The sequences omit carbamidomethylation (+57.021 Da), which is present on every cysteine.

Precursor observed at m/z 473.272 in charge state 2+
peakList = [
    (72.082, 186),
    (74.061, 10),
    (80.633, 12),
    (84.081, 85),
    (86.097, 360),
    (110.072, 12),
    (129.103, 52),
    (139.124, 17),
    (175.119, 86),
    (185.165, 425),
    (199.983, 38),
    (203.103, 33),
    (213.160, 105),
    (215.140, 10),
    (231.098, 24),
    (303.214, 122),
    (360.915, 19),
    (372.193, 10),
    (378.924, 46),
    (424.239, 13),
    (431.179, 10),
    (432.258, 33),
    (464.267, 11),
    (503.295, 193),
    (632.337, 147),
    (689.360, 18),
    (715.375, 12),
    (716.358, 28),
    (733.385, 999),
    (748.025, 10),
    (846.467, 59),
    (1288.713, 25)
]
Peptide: VITEAEKR 99%
Matched intensity: 92% | Cleavages seen: 7 of 7 | Protein: Sulfatase-modifying factor enzyme-like domain-containing protein (TPHV1_80003, A0A0B7H1Y9) | Residues the ladder does not order: none
Fragment annotation: 175.119 is y1, 303.214 is y2, 432.258 is y3, 503.295 is y4, 632.337 is y5, 733.385 is y6, 846.467 is y7, 213.160 is b2, 715.375 is y6-H2O, 716.358 is y6-NH3, 185.165 is a2, 464.267 is precursor-H2O++, 203.103 is internal-TE-CO, 215.140 is internal-IT, 231.098 is internal-TE, 431.179 is internal-TEAE, 72.082 is immonium V, 74.061 is immonium T, 84.081 is immonium K-NH3, 86.097 is immonium L/I

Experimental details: Conditions of this sample: organism: Treponema phagedenis; material: cell pellet. The peptides result from digestion with trypsin. The data come from Q Exactive.